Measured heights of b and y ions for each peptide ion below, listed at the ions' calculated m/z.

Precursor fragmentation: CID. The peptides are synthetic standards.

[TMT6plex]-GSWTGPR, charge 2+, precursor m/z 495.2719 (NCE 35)
[175.119]=16 [y1]
[272.172]=8 [y2]
[287.192]=6 [b1]
[308.664]=1 [y5++]
[329.193]=10 [y3]
[374.224]=16 [b2]
[430.241]=16 [y4]
[560.303]=33 [b3]
[616.320]=12 [y5]
[661.351]=66 [b4]
[703.352]=16 [y6]
[718.372]=100 [b5]
[815.425]=20 [b6]

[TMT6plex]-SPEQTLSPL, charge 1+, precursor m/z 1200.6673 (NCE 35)
[543.298]=8 [b3]
[671.356]=10 [b4]
[772.404]=21 [b5]
[884.472]=5 [y8]
[885.488]=45 [b6]
[972.520]=100 [b7]
[1069.573]=2 [b8]

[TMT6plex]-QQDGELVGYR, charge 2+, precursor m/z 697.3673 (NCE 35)
[338.182]=2 [y2]
[358.229]=10 [b1]
[395.204]=5 [y3]
[486.287]=6 [b2]
[494.272]=4 [y4]
[601.314]=94 [b3]
[607.356]=20 [y5]
[658.336]=5 [b4]
[736.399]=2 [y6]
[787.378]=25 [b5]
[793.420]=100 [y7]
[900.462]=16 [b6]
[908.447]=7 [y8]
[999.531]=18 [b7]
[1036.506]=13 [y9]
[1056.552]=8 [b8]
[1219.616]=8 [b9]

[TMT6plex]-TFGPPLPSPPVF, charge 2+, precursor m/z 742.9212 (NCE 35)
[362.207]=1 [y3]
[459.260]=33 [y4]
[478.286]=11 [b2]
[535.308]=3 [b3]
[546.292]=1 [y5]
[643.345]=69 [y6]
[842.497]=100 [b6]
[939.550]=1 [b7]
[950.535]=2 [y9]
[1007.556]=2 [y10]
[1026.582]=38 [b8]

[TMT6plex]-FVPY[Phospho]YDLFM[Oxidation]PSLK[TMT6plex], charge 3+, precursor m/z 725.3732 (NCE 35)
[337.226]=19 [y4++]
[376.276]=31 [y1]
[377.239]=6 [b1]
[410.744]=21 [y5++]
[476.307]=7 [b2]
[484.278]=9 [y6++]
[489.360]=9 [y2]
[540.820]=4 [y7++]
[573.360]=2 [b3]
[576.392]=9 [y3]
[598.333]=3 [y8++]
[673.445]=100 [y4]
[679.865]=11 [y9++]
[801.380]=1 [y10++]
[816.389]=2 [b4]
[820.480]=9 [y5]
[849.906]=2 [y11++]
[899.440]=2 [y12++]
[967.548]=3 [y6]
[979.453]=3 [b5]
[1094.480]=10 [b6]
[1207.564]=17 [b7]
[1354.632]=8 [b8]
[1501.668]=9 [b9]

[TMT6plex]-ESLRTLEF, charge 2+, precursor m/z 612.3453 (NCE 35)
[358.219]=16 [b4++]
[359.213]=8 [b1]
[408.742]=10 [b5++]
[446.245]=6 [b2]
[465.285]=15 [b6++]
[509.261]=1 [y4]
[529.806]=100 [b7++]
[559.329]=8 [b3]
[665.362]=2 [y5]
[715.430]=2 [b4]
[778.446]=5 [y6]
[865.478]=16 [y7]
[929.562]=2 [b6]
[1058.604]=2 [b7]

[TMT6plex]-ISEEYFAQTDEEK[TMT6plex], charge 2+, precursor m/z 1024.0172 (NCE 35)
[343.254]=14 [b1]
[376.276]=34 [y1]
[430.286]=11 [b2]
[505.318]=25 [y2]
[559.329]=33 [b3]
[634.361]=100 [y3]
[688.371]=74 [b4]
[749.388]=25 [y4]
[850.436]=42 [y5]
[851.435]=70 [b5]
[852.894]=11 [y12++]
[978.494]=27 [y6]
[998.503]=60 [b6]
[1049.531]=58 [y7]
[1069.540]=43 [b7]
[1196.600]=57 [y8]
[1197.599]=60 [b8]
[1298.647]=9 [b9]
[1359.663]=50 [y9]
[1413.674]=80 [b10]
[1488.706]=26 [y10]
[1542.716]=15 [b11]
[1617.748]=7 [y11]
[1671.759]=20 [b12]
[1704.780]=38 [y12]

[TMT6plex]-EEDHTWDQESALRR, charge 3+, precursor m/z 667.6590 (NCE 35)
[301.690]=12 [y5++]
[331.220]=1 [y2]
[359.213]=2 [b1]
[366.212]=1 [y6++]
[370.674]=4 [b4++]
[421.198]=24 [b5++]
[430.241]=45 [y7++]
[487.754]=4 [y8++]
[488.255]=5 [b2]
[514.238]=1 [b6++]
[515.341]=2 [y4]
[571.751]=6 [b7++]
[580.794]=5 [y9++]
[602.373]=11 [y5]
[603.282]=76 [b3]
[631.318]=35 [y10++]
[635.781]=26 [b8++]
[699.847]=100 [y11++]
[731.416]=2 [y6]
[740.341]=7 [b4]
[743.818]=2 [b10++]
[757.361]=6 [y12++]
[779.336]=3 [b11++]
[821.882]=7 [y13++]
[835.878]=2 [b12++]
[841.389]=3 [b5]
[859.474]=6 [y7]
[913.929]=21 [b13++]
[974.501]=2 [y8]
[1142.495]=24 [b7]
[1160.581]=2 [y9]
[1399.596]=2 [b9]

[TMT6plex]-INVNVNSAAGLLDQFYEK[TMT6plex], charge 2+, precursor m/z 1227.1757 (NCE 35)
[343.254]=2 [b1]
[376.276]=17 [y1]
[457.297]=24 [b2]
[505.318]=11 [y2]
[556.366]=16 [b3]
[668.382]=22 [y3]
[670.409]=38 [b4]
[671.366]=13 [y9++]
[742.403]=4 [y11++]
[769.477]=44 [b5]
[785.919]=3 [y12++]
[815.450]=23 [y4]
[883.520]=34 [b6]
[943.509]=100 [y5]
[970.552]=25 [b7]
[999.031]=1 [y16++]
[1041.589]=40 [b8]
[1058.536]=56 [y6]
[1112.626]=52 [b9]
[1169.648]=24 [b10]
[1171.620]=58 [y7]
[1282.732]=29 [b11]
[1284.704]=15 [y8]
[1341.725]=66 [y9]
[1395.816]=24 [b12]
[1412.762]=50 [y10]
[1483.799]=30 [y11]
[1510.843]=74 [b13]
[1570.831]=25 [y12]
[1638.901]=10 [b14]
[1684.874]=41 [y13]
[1783.943]=14 [y14]
[1785.970]=7 [b15]
[1897.986]=21 [y15]
[1949.033]=7 [b16]
[1997.054]=7 [y16]